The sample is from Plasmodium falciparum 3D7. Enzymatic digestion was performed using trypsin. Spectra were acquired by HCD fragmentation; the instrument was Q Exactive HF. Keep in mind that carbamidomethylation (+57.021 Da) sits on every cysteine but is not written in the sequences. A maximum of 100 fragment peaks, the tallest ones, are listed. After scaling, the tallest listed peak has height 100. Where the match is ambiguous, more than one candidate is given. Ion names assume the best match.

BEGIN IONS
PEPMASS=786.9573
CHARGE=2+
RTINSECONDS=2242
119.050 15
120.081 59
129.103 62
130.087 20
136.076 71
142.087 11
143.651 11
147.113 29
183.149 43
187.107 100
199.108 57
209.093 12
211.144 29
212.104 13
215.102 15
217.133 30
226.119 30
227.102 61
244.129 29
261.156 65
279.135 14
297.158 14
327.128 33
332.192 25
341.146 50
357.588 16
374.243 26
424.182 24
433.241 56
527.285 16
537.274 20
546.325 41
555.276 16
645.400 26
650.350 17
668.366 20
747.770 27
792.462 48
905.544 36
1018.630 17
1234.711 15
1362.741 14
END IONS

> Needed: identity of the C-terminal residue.
K, lysine.

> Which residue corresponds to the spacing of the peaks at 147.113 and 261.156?
Gap: 114.043 | Match: asparagine (N) | Residue mass: 114.043

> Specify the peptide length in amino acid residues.
It contains 14 residues.

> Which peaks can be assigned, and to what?
* 120.08 = imm. F
* 129.10 = y1-H2O+
* 130.09 = y1-NH3+
* 147.11 = y1+
* 183.15 = a2+
* 199.11 = internal PE-CO
* 209.09 = internal PE-H2O
* 211.14 = b2+
* 227.10 = internal PE
* 244.13 = y2-NH3+
* 261.16 = y2+
* 332.19 = y3+
* 341.15 = internal PEN
* 374.24 = internal LIF
* 433.24 = y4+
* 527.29 = a5+
* 546.33 = y5+
* 555.28 = b5+
* 650.35 = b6-H2O+
* 668.37 = b6+
* 792.46 = y7+
* 905.54 = y8+
* 1018.63 = y9+

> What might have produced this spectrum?
LPENTLIFVITANK
Certainty: 99%
Alternatives: none

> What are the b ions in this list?
b2, b5 and b6.

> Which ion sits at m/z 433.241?
The signal at m/z 433.241 corresponds to y4+, namely the last 4 residues (TANK), charge 1+.